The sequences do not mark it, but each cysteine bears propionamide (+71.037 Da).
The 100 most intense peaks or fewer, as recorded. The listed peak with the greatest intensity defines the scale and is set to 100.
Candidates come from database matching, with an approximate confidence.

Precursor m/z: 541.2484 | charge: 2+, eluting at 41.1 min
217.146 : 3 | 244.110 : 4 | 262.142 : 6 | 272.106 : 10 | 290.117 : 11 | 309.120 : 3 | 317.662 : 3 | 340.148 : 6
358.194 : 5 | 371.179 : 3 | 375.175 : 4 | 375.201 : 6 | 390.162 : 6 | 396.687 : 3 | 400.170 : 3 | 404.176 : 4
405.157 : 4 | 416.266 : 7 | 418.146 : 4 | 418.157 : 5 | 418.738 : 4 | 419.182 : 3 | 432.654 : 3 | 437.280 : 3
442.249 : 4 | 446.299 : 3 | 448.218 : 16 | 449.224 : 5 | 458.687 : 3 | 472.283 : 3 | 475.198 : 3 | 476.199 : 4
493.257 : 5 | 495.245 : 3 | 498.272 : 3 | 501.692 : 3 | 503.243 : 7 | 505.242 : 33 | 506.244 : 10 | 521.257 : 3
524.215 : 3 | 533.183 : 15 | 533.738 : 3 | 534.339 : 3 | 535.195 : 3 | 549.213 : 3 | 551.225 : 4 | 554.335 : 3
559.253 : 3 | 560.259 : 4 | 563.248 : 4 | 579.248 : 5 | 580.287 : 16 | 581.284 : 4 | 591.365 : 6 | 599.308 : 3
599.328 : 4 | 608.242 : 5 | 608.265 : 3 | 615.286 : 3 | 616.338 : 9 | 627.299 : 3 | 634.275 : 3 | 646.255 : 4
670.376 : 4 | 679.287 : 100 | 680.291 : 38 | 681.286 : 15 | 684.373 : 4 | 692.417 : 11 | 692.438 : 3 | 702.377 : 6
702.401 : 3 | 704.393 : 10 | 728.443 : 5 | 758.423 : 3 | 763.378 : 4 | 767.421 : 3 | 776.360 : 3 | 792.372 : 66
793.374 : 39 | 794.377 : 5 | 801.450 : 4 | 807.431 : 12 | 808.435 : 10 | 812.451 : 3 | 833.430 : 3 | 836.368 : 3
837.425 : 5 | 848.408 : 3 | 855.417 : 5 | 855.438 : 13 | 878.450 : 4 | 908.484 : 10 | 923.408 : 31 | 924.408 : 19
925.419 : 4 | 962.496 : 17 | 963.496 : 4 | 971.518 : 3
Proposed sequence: GTMICGWDK
Chance of being right: 99%
Mods: only the fixed ones
Chemical formula: C46H72N12O14S2
Calculated monoisotopic mass: 1080.4732 Da
Share of listed intensity explained: 54%
Bond coverage: 6 of 8
Observed mass: 1080.482 Da
Specificity: one end was not made by the enzyme
Order not fixed by the main ion series: G1-T2, D8-K9
Fragment ions: {"262.142": "y(2)", "448.218": "y(3)", "505.242": "y(4)", "679.287": "y(5)", "340.148": "y(5)(2+)", "792.372": "y(6)", "396.687": "y(6)(2+)", "923.408": "y(7)", "290.117": "b(3)", "634.275": "b(6)", "272.106": "b(3)-H2O", "244.110": "internal GW", "418.157": "internal CGW", "419.182": "internal MIC", "476.199": "internal MICG", "533.183": "internal CGWD", "449.224": "y(3) M+1", "506.244": "y(4) M+1", "680.291": "y(5) M+1", "793.374": "y(6) M+1", "794.377": "y(6) M+2", "924.408": "y(7) M+1", "925.419": "y(7) M+2"}

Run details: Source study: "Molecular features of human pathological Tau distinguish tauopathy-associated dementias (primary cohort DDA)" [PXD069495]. Taxon: Homo sapiens. Sample details: material: cerebral cortex; clinical group: Alzheimer disease; extract: sarkosyl-insoluble fraction. The enzyme used for digestion was trypsin. Instrument: timsTOF Pro.